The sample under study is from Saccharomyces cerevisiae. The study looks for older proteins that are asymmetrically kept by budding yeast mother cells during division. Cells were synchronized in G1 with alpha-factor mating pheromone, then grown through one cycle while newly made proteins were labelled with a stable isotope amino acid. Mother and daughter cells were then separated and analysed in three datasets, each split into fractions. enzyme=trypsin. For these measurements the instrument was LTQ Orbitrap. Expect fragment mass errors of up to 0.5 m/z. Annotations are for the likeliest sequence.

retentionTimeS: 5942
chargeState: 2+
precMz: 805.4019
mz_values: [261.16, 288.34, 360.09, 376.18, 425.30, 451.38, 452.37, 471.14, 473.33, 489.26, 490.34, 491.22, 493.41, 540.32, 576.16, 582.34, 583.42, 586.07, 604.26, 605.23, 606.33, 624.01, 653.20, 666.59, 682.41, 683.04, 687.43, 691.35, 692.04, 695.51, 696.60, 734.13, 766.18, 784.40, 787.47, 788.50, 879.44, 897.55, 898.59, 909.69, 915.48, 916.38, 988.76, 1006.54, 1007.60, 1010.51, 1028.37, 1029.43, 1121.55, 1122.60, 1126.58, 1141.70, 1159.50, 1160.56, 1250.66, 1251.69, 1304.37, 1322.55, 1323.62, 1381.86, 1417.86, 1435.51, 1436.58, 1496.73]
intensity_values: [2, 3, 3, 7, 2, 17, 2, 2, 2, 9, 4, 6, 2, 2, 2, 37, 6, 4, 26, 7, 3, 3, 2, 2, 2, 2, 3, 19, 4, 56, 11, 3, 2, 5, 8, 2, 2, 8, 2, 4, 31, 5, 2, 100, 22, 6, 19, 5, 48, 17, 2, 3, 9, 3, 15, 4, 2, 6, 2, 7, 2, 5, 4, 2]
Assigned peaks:
- 288.34: y2
- 360.09: b3
- 451.38: y3
- 452.37: y3 13C
- 489.26: b4
- 582.34: y4
- 583.42: y4 13C
- 586.07: b5-H2O
- 604.26: b5
- 605.23: b5 13C
- 691.35: y11^2+
- 695.51: y5
- 696.60: y5 13C
- 784.40: b7-H2O
- 897.55: b8-H2O
- 898.59: b8-H2O 13C
- 909.69: y7
- 915.48: b8
- 916.38: b8 13C
- 988.76: y8-H2O
- 1006.54: y8
- 1007.60: y8 13C
- 1010.51: b9-H2O
- 1028.37: b9
- 1029.43: b9 13C
- 1121.55: y9
- 1122.60: y9 13C
- 1141.70: b10-H2O
- 1159.50: b10
- 1160.56: b10 13C
- 1250.66: y10
- 1251.69: y10 13C
- 1322.55: b11
- 1323.62: b11 13C
- 1381.86: y11
- 1435.51: b12
- 1436.58: b12 13C
Peptide: IDMEDPTIIMYIR
Reliability: very high
Other possibilities: none in contention
Mods: none
Elemental formula: C71H116N16O22S2
Calculated mass: 1608.7892 Da
Matched intensity: 88%
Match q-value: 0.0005
Protein: SRP-independent targeting protein 3 (PHO88, P38264)
Precursor neutral mass: 1608.789 Da
Residues whose order the peaks leave open: I1-D2, T7-I8